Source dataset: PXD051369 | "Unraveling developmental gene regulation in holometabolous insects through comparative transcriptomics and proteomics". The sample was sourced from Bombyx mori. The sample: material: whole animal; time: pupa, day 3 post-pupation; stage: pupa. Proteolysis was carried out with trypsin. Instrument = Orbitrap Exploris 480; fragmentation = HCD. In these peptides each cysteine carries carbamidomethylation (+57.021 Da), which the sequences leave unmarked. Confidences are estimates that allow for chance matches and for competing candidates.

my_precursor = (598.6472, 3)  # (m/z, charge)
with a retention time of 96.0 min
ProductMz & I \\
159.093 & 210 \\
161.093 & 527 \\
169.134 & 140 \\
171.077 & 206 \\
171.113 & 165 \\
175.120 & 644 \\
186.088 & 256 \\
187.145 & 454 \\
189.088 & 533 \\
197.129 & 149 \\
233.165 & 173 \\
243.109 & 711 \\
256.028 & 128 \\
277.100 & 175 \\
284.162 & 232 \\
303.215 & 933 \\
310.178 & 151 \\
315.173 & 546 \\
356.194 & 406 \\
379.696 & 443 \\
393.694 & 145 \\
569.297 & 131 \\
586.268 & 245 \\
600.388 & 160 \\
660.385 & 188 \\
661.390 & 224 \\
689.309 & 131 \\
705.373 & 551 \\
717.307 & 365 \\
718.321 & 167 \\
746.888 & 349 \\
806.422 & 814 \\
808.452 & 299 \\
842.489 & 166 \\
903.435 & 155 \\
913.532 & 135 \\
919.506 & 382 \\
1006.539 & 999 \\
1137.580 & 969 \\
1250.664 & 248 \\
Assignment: STIGGQIMSLTGMVDKR
Estimated probability: 0.99
Other contenders: none
Modifications: none; Chemical formula: C74H132N22O25S2; Calculated mass: 1792.9175 Da; Backbone bonds with an ion: 10 of 16; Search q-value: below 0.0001; Observed mass: 1792.920 Da; Order not shown by the fragments: S1-T2, G4-Q6, G12-D15
Peaks accounted for:
  1006.539 y9
  1137.580 y10
  303.215 y2
  806.422 y7
  243.109 int(GGQ)
  175.120 y1
  705.373 y6
  189.088 b2
  161.093 a2
  356.194 int(IGGQ)
  919.506 y8
  746.888 y14++
  186.088 int(GQ)
  1250.664 y11
  284.162 b3-H2O
  171.077 b2-H2O
  171.113 int(IG)
  569.297 y10++